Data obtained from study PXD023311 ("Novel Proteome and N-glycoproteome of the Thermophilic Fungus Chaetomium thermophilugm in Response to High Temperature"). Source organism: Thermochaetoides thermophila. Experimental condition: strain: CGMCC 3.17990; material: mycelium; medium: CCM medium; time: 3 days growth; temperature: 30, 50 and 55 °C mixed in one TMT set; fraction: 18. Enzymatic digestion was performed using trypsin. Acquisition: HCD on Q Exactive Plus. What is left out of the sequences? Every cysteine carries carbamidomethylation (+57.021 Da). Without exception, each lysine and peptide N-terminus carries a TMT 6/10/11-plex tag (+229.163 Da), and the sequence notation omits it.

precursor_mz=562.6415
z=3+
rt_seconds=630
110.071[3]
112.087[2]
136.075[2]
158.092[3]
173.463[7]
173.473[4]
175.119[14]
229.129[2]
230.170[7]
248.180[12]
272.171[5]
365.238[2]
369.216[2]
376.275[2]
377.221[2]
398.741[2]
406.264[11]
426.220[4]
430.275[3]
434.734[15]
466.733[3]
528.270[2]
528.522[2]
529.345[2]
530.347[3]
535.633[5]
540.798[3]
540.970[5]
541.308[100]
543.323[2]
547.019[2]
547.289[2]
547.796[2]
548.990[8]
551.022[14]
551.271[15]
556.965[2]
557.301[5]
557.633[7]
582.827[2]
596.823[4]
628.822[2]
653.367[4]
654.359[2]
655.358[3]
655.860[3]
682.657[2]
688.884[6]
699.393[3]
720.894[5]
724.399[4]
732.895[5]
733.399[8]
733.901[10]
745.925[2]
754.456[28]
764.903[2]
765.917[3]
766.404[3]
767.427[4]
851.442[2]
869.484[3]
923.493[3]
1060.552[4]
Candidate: M(ox)FHRDPQVLAAR, probability 0.99
Mods: oxidation on M1
Precursor error: -0.5 ppm
Intensity explained: 45%
Cleavages seen: 6 of 11
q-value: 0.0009
Protein: Uncharacterized protein (CTHT_0069900, G0SHG1)
Position in protein: 244-255
Neutral mass: 1684.903 Da
Order not shown by the fragments: F2-R4, P6-Q7, L9-A11
What each peak is:
| m/z | ion |
|---|---|
| 110.071 | imm(H) |
| 112.087 | imm(R-NH3) |
| 158.092 | y1-NH3+ |
| 175.119 | y1+ |
| 229.129 | y2-NH3+ |
| 230.170 | intact tag |
| 369.216 | y7-NH3++ |
| 430.275 | y4+ |
| 466.733 | b5++ |
| 529.345 | y5+ |
| 541.308 | prec-CH4SO+++ |
| 556.965 | prec-NH3+++ |
| 628.822 | b8++ |
| 655.358 | y11++ |
| 655.860 | y11++ 13C |
| 754.456 | y7+ |
| 869.484 | y8+ |